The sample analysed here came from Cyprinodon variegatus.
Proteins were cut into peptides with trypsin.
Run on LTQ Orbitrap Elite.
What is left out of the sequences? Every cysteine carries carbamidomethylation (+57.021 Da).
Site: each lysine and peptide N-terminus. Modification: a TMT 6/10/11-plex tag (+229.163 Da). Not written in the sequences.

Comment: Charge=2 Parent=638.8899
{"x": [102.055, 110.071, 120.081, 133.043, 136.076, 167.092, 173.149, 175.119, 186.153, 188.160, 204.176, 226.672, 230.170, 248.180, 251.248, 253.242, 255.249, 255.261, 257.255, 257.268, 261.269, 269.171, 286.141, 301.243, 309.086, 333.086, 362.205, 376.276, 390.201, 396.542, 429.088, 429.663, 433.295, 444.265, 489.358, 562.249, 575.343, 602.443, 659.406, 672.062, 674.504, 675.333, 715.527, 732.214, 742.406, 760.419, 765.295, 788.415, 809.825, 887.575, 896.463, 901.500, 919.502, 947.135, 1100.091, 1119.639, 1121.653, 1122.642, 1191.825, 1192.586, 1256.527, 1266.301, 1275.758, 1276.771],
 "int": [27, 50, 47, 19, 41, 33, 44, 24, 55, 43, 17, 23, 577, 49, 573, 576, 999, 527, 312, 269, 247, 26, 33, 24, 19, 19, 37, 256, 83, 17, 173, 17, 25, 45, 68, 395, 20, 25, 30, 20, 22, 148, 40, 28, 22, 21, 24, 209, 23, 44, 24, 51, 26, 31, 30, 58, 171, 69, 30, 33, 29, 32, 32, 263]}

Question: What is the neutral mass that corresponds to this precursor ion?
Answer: 1275.765 Da, i.e. (m/z − 1.00728) × 2.

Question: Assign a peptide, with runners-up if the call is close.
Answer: CGDLLIK
ID confidence: 0.95

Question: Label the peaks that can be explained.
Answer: imm(C(cam)) = 133.04, whole tag = 230.17, a1 = 362.21, y1 = 376.28, b1 = 390.20, y2 = 489.36, b3 = 562.25, y3 = 602.44, b4 = 675.33, y4 = 715.53, a5 = 760.42, b5 = 788.42, y6 = 887.58, b6 = 901.50, precursor = 1276.77

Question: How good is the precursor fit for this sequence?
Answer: The calculated value is m/z 638.8886, and the resulting error is +2.0 ppm.

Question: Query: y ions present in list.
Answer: y1, y2, y3, y4 and y6.

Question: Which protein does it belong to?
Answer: 26S proteasome non-ATPase regulatory subunit 8 (A0A3Q2C9F3), residues 27 to 33.